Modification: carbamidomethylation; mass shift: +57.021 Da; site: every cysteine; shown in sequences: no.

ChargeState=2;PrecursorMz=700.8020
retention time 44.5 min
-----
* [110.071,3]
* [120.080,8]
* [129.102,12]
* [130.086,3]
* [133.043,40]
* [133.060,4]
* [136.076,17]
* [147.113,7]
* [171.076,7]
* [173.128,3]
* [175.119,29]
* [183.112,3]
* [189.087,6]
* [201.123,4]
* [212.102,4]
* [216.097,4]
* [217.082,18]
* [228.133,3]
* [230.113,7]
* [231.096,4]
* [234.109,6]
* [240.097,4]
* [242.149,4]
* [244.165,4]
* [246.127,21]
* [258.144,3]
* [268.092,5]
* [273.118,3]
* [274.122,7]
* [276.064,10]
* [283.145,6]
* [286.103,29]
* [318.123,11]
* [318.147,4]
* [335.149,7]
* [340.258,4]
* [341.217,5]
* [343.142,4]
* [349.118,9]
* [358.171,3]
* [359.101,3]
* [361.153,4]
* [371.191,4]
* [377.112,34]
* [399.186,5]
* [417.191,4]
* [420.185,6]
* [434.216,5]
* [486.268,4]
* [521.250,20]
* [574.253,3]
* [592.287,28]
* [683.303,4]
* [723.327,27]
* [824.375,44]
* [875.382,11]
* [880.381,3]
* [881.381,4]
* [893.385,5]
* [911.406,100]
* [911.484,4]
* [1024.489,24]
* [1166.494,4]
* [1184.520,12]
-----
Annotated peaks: 175.119 is y1, 335.149 is y2, 434.216 is y3, 521.250 is y4, 592.287 is y5, 723.327 is y6, 824.375 is y7, 911.406 is y8, 1024.489 is y9, 1184.520 is y10, 217.082 is b2, 377.112 is b3, 318.123 is y2-NH3, 417.191 is y3-NH3, 359.101 is b3-H2O, 189.087 is a2, 349.118 is a3, 173.128 is LS-CO internal, 183.112 is LS-H2O internal, 201.123 is LS internal, 246.127 is CL-CO internal, 258.144 is ASV internal, 274.122 is CL internal, 276.064 is DC internal, 343.142 is CLS-H2O internal, 361.153 is CLS internal, 133.043 is imm. C(cam)
Best match: TDCLSTMASVCR - 0.99
Mods: only the fixed ones | Theoretical neutral mass: 1399.5894 Da | Intensity explained: 69% | Backbone bonds with an ion: 10 of 11 | From protein: CYFIP-related Rac1 interactor B (CYRIB, Q9NUQ9) | Position in protein: 221-232 | Organism: Homo sapiens | Measured neutral mass: 1399.589 Da | Order not fixed by the main ion series: T1-D2

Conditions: Material from Homo sapiens was analysed. Experimental condition: clinical group: histologically normal; time: adult; material: B cells; extract: basic reversed-phase peptide fractionation; method: basic reversed-phase fractionation, LTQ Orbitrap Elite; fraction: 05. Note that fragmentation was by HCD.